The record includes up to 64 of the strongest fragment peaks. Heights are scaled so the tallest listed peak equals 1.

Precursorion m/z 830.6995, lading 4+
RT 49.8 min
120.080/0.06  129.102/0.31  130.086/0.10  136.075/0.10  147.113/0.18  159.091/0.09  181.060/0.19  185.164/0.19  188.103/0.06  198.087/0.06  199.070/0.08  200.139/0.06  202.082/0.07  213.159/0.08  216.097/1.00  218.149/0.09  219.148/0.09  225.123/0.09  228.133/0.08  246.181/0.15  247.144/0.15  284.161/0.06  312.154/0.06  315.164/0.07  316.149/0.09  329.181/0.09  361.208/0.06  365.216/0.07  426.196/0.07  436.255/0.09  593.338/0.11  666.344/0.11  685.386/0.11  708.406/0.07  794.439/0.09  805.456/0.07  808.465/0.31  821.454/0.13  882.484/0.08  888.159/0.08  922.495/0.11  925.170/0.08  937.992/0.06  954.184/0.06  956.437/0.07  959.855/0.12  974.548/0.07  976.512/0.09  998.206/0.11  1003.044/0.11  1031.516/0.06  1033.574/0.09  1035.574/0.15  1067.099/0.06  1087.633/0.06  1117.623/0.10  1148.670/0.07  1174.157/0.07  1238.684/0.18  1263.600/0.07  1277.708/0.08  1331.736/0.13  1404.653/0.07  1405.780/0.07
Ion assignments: 120.08 (imm. F), 129.10 (y1-H2O), 130.09 (y1-NH3), 147.11 (y1), 188.10 (a2), 198.09 (b2-H2O), 199.07 (b2-NH3), 200.14 (y2-H2O), 202.08 (internal-NS), 216.10 (b2), 218.15 (y2), 228.13 (internal-LN), 312.15 (b3-NH3), 315.16 (internal-LNS), 316.15 (internal-SVE), 329.18 (b3), 365.22 (y3), 426.20 (b4-NH3), 436.26 (y4), 666.34 (y6), 794.44 (y7), 882.48 (y15²⁺), 888.16 (y23³⁺), 922.50 (y8), 937.99 (y16-NH3²⁺), 956.44 (b9-NH3), 959.86 (y25³⁺), 1003.04 (y17²⁺), 1035.57 (y9), 1067.10 (y18²⁺), 1117.62 (y19²⁺), 1148.67 (y10), 1174.16 (y20²⁺), 1238.68 (y21²⁺), 1277.71 (y11), 1331.74 (y23²⁺)
Top candidate: SQLNSQSVEITKLQTEKQELLQKTEAFAK [very strong]
Mods: none
Matched intensity: 60%
Cleavages seen: 20 of 28
Protein: General vesicular transport factor p115 (USO1, O60763)
Location: 799-827
Species: Homo sapiens
Observed mass: 3318.769 Da
Residues the ladder does not order: S1-Q2, S5-Q6, S7-V8, L13-Q14, T15-Q18, T24-E25

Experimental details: Taxon: Homo sapiens. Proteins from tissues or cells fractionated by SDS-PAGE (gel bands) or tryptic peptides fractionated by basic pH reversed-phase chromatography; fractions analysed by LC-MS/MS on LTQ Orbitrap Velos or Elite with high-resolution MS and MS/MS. Experimental condition: clinical group: histologically normal; time: fetal; material: testis; extract: basic reversed-phase peptide fractionation; method: basic reversed-phase fractionation, LTQ Orbitrap Elite; fraction: 11. enzyme=trypsin. Fragmentation technique: HCD.